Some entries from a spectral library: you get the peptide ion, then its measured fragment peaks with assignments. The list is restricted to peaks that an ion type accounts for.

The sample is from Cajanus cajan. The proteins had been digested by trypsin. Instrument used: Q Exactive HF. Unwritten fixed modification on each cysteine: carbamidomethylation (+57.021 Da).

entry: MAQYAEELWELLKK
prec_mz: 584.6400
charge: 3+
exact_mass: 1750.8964
mz: [130.086, 136.076, 147.113, 159.092, 175.090, 183.077, 200.103, 201.087, 203.084, 207.114, 235.108, 242.186, 275.207, 316.130, 363.165, 388.291, 429.214, 501.377, 542.299, 630.419, 816.500, 929.582, 1058.625, 1187.669, 1258.698, 1421.760]
intensity: [23, 78, 18, 99, 89, 50, 58, 31, 25, 18, 22, 27, 32, 23, 17, 17, 50, 58, 19, 63, 100, 47, 28, 66, 64, 21]
assignment: ["y1-NH3", "immonium Y", "y1", "immonium W", "a2", "int. AE-H2O", "int. AQ", "int. AE", "b2", "int. YA-CO", "int. YA", "int. LK", "y2", "int. WE", "int. AQY", "y3", "int. ELW", "y4", "int. LWEL", "y5", "y6", "y7", "y8", "y9", "y10", "y11"]
Confidence in the match: 0.99

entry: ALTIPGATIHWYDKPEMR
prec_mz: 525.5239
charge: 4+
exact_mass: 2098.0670
mz: [155.081, 157.133, 159.092, 175.119, 185.128, 187.144, 197.128, 215.139, 226.119, 230.114, 268.165, 286.176, 306.159, 324.145, 327.166, 381.250, 440.250, 515.229, 532.255, 562.763, 567.612, 577.310, 602.237, 631.292, 660.349, 773.876, 775.377, 802.388, 850.912, 938.440, 1124.519, 1261.578]
intensity: [20, 79, 39, 32, 38, 75, 20, 13, 21, 9, 51, 25, 50, 17, 17, 10, 10, 9, 61, 13, 26, 32, 10, 38, 100, 9, 33, 45, 27, 63, 72, 40]
assignment: ["int. PG", "a2", "immonium W", "y1", "b2", "int. LT-CO", "int. LT-H2O", "int. LT", "int. PGA", "int. GAT", "b3-H2O", "b3", "y2", "int. HW", "int. PGAT", "b4-H2O", "int. PGATI", "y4-NH3", "y4", "y8++", "y14+++", "int. PGATIH", "int. HWYD", "y9++", "y5", "y12++", "y6", "y13++", "y14++", "y7", "y8", "y9"]
Confidence in the match: 0.99